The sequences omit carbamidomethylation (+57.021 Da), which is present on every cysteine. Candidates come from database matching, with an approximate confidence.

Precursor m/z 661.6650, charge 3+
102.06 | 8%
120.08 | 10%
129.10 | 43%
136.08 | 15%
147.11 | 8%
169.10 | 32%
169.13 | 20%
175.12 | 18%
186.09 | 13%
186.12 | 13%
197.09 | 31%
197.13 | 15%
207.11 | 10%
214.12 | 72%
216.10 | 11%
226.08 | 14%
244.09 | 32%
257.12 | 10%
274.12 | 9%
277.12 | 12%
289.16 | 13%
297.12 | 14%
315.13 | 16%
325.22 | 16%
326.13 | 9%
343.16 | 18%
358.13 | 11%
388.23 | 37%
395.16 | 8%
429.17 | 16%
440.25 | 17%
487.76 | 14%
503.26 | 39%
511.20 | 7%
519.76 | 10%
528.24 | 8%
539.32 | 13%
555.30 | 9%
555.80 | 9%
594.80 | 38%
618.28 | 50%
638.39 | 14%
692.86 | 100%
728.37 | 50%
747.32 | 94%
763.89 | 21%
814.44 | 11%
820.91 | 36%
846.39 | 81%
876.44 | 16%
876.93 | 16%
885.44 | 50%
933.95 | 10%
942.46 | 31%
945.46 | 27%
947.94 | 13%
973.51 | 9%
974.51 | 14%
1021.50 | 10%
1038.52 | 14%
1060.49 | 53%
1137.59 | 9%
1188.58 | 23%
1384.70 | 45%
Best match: VNENAAPVKDVVEDDVNR, 0.99
Modifications: none
Formula: C82H135N25O32
Calculated mass: 1981.9705 Da
Error: +1.3 ppm
Intensity explained: 87%
Bonds covered: 16 of 17
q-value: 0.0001
Species: Marchantia polymorpha
Peaks accounted for: 102.06 [imm. E], 169.10 [internal AP], 169.13 [internal PV-CO], 175.12 [y1], 186.09 [internal NA], 186.12 [a2], 197.09 [b2-NH3], 197.13 [internal PV], 214.12 [b2], 216.10 [internal NE-CO], 226.08 [internal NE-H2O], 244.09 [internal NE], 257.12 [internal NAA], 289.16 [y2], 297.12 [internal ENA-H2O], 315.13 [internal ENA], 325.22 [internal PVK], 326.13 [b3-NH3], 343.16 [b3], 358.13 [internal NEN], 388.23 [y3], 429.17 [internal NENA], 440.25 [internal PVKD], 503.26 [y4], 519.76 [b10 2+], 528.24 [b5], 539.32 [internal PVKDV], 594.80 [y10 2+], 618.28 [y5], 638.39 [internal PVKDVV], 692.86 [y12 2+], 728.37 [y13 2+], 747.32 [y6], 763.89 [y14 2+], 820.91 [y15 2+], 846.39 [y7], 876.44 [y16-H2O 2+], 876.93 [y16-NH3 2+], 885.44 [y16 2+], 933.95 [y17-NH3 2+], 942.46 [y17 2+], 945.46 [y8], 1021.50 [b10-NH3], 1038.52 [b10], 1060.49 [y9], 1137.59 [b11], 1188.58 [y10], 1384.70 [y12]

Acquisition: Source species: Marchantia polymorpha. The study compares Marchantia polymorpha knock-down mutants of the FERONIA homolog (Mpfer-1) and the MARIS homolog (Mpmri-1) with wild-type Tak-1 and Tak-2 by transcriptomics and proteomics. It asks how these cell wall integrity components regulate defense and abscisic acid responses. The sample: run type: fraction series; material: thallus with rhizoids; pooled conditions: Tak-1, Tak-2, Mpfer-1, Mpmri-1; extract: strong cation exchange fractionation; fraction: SCX fraction 5. Protease: trypsin. Instrument: Q Exactive Plus (fragmentation by HCD).